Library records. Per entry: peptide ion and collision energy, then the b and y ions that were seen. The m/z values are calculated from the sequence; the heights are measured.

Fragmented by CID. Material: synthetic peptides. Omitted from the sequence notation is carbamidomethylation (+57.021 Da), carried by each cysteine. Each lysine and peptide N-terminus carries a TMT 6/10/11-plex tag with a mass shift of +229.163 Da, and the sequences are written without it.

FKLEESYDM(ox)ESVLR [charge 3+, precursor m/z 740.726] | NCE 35
474.303 67 y4
488.815 100 b4++
553.337 100 b5++
596.853 67 b6++
1023.529 33 b13++

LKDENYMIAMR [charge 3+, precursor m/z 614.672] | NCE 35
175.119 2 y1
343.254 4 b1
350.760 6 b2++
377.197 3 y3
408.273 100 b3++
472.794 22 b4++
490.281 6 y4
529.816 27 b5++
621.321 5 y5
676.868 60 b7++
733.410 43 b8++
750.381 14 y10++
768.928 55 b9++
784.384 6 y6
815.539 1 b3
834.449 20 b10++
898.427 9 y7
1027.470 27 y8
1142.497 3 y9

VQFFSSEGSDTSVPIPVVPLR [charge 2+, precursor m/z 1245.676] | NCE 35
385.256 8 y3
457.297 17 b2
484.324 7 y4
583.393 1 y5
604.366 20 b3
680.445 55 y6
751.434 21 b4
793.529 3 y7
838.466 16 b5
890.582 100 y8
925.498 8 b6
989.651 11 y9
1054.541 29 b7
1076.683 11 y10
1111.562 9 b8
1177.730 83 y11
1198.594 9 b9
1292.757 10 y12
1313.621 66 b10
1379.789 8 y13
1414.669 8 b11
1436.811 43 y14
1501.701 17 b12
1565.853 13 y15
1600.769 47 b13
1652.885 21 y16
1697.822 4 b14
1739.917 32 y17
1810.906 34 b15
1886.986 18 y18

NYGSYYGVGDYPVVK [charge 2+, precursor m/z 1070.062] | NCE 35
344.213 5 b1
376.276 22 y1
475.344 19 y2
507.276 7 b2
564.298 8 b3
574.413 4 y3
651.330 14 b4
671.465 41 y4
814.393 24 b5
816.927 4 y13++
834.529 100 y5
949.556 14 y6
977.457 30 b6
1006.577 37 y7
1034.478 26 b7
1105.646 15 y8
1133.547 34 b8
1162.667 25 y9
1190.568 7 b9
1305.595 98 b10
1325.730 15 y10
1468.658 24 b11
1488.794 6 y11
1565.711 1 b12
1575.826 3 y12
1632.847 7 y13
1664.779 8 b13
1763.848 11 b14
1795.910 4 y14

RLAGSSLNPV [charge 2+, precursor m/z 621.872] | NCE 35
215.139 31 y2
329.182 5 y3
386.271 3 b1
401.243 4 b6++
457.785 10 b7++
499.355 3 b2
514.806 100 b8++
563.333 60 b9++
570.393 3 b3
714.446 2 b5
801.478 3 b6
857.473 1 y9
914.562 20 b7
1028.605 89 b8

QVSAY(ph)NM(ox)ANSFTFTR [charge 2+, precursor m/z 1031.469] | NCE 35
358.229 59 b1
423.235 21 y3
457.297 73 b2
472.235 4 y8++
524.283 32 y4
544.329 35 b3
545.753 27 y9++
602.774 72 y10++
615.366 29 b4
671.351 22 y5
724.289 8 y11++
758.383 41 y6
759.808 23 y12++
803.324 20 y13++
852.858 9 y14++
858.396 36 b5
872.426 29 y7
943.463 70 y8
972.439 100 b6
1090.499 42 y9
1119.474 18 b7
1190.511 11 b8
1204.542 18 y10
1304.554 28 b9
1391.586 16 b10
1447.571 19 y11
1518.608 22 y12
1538.655 10 b11
1605.640 54 y13
1639.703 6 b12
1704.709 29 y14
1786.771 5 b13
1887.819 14 b14